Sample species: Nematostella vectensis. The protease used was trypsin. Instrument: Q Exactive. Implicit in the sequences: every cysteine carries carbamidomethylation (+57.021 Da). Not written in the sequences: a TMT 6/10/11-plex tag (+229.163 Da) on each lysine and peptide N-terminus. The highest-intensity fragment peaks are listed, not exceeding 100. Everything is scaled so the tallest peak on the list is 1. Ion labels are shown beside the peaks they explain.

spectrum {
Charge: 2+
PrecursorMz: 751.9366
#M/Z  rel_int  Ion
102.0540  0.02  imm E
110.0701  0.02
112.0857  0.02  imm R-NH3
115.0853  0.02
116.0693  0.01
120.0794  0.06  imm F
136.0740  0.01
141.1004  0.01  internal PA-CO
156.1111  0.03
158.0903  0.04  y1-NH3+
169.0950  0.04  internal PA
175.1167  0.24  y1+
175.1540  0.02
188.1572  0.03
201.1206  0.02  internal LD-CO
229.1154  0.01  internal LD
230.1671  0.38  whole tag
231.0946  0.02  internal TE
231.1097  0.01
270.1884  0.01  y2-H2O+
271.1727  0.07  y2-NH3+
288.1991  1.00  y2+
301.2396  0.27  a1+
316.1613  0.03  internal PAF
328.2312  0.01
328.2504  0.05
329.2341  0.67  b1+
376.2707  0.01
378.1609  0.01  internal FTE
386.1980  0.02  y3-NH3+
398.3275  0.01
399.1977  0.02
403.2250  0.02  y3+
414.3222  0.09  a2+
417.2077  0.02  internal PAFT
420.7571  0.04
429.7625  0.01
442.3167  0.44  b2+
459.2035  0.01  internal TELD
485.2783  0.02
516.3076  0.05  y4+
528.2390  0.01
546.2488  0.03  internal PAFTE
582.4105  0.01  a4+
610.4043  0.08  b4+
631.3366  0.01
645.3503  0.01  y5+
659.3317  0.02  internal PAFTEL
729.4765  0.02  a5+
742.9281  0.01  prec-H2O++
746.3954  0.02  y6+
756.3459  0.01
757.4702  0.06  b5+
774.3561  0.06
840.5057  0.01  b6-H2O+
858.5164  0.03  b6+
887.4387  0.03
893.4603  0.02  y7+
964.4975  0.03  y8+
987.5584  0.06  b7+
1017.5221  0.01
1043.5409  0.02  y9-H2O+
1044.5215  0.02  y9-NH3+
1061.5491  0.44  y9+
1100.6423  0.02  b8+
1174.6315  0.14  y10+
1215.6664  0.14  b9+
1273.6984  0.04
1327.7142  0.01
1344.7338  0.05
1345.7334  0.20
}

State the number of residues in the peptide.
It has 11 residues.

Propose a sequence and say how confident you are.
VIPAFTELDLR (confidence 99%)